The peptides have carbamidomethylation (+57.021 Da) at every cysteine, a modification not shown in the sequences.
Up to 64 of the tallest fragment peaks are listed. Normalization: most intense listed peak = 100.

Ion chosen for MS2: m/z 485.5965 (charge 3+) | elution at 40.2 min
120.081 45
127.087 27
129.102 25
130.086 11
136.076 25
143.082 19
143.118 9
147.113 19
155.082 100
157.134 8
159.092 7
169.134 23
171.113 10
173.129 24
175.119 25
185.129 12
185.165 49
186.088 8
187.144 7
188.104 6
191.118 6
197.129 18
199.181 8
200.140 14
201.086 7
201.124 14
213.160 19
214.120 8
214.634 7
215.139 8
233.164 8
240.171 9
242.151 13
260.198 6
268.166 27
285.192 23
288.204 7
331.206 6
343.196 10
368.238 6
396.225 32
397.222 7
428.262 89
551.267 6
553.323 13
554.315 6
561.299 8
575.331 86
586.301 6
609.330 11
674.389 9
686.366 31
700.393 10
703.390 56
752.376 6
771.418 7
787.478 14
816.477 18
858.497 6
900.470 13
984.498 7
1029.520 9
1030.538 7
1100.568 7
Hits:
* LVAAAEEAFGHIAR, 99%
Intensity explained: 18%
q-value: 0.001
Neutral mass: 1453.768 Da
Residues the ladder does not order: L1-V2, G10-A13
Fragment matches: [(120.081, "immonium F"), (175.119, "y1"), (185.165, "a2"), (213.160, "b2"), (553.323, "y5"), (586.301, "y11²⁺"), (700.393, "y6"), (771.418, "y7"), (900.470, "y8"), (1029.520, "y9"), (1100.568, "y10")]

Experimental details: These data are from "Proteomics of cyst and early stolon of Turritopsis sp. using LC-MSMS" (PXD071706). Recorded for this sample: organism: Turritopsis sp; material: early stolon; treatment: mechanical injury. Protein digestion was performed with trypsin. Acquired on LTQ Orbitrap with HCD.